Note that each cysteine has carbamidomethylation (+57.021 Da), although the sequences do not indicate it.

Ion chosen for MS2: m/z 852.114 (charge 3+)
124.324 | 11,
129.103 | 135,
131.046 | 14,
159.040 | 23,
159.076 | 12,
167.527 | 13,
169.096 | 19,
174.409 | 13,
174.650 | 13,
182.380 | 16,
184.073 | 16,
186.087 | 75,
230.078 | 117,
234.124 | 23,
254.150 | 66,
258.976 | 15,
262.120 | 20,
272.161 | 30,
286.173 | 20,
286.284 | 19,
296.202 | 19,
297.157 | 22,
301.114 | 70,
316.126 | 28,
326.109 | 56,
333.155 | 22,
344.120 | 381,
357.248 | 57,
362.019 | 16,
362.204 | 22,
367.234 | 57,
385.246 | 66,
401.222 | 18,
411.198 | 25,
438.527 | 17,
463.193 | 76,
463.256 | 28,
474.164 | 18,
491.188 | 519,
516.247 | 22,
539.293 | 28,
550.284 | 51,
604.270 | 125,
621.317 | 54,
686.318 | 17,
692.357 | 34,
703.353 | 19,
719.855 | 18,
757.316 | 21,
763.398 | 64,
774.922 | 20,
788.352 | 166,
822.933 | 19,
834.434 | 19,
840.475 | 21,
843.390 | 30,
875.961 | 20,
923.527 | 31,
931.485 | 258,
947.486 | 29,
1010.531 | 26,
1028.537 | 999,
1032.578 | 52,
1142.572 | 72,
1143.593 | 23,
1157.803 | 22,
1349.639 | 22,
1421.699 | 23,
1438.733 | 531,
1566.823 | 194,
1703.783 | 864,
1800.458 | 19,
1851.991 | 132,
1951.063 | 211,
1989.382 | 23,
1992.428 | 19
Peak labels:
ion	m/z
y1-H2O	129.103
a1	131.046
b1	159.040
internal-AS	159.076
internal-PA	169.096
internal-AN	186.087
b2	230.078
internal-NF-CO	234.124
internal-VTA-H2O	254.150
internal-NF	262.120
internal-VTA	272.161
internal-PAQ	297.157
a3	316.126
b3-H2O	326.109
internal-ANF	333.155
b3	344.120
y3	362.204
internal-IVTA	385.246
internal-PAQN	411.198
a4	463.193
y4	463.256
b4-NH3	474.164
b4	491.188
y5	550.284
b5	604.270
y6	621.317
b6-NH3	686.318
y7	692.357
y8	763.398
y9	834.434
y10	931.485
y11-H2O	1010.531
y11	1028.537
y21++	1032.578
y12	1142.572
y15-NH3	1421.699
y15	1438.733
y16	1566.823
y19	1851.991
y20	1951.063
Hits:
1) [Carbamyl]-DANFIVTAIKPAQNPPAAAASTNTK [0.85]
Modifications: carbamylation on the N-terminus
Calculated mass: 2553.3187 Da
Share of listed intensity explained: 72%
Cleavages seen: 18 of 24
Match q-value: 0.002
Taxon: Trichoplusia ni
Order not shown by the fragments: T7-I9, P11-Q13, N23-K25

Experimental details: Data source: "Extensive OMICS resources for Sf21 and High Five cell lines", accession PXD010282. Species listed for the study: Spodoptera frugiperda and Trichoplusia ni. Recorded for this sample: strain: High Five; material: cells; extract: tryptic peptides, high pH reversed-phase prefractionated; method: MaxQuant Andromeda peak list, HCD FTMS. Proteolysis: trypsin. The peak lists were processed by MaxQuant, which moves fragments of known charge to their 1+ m/z.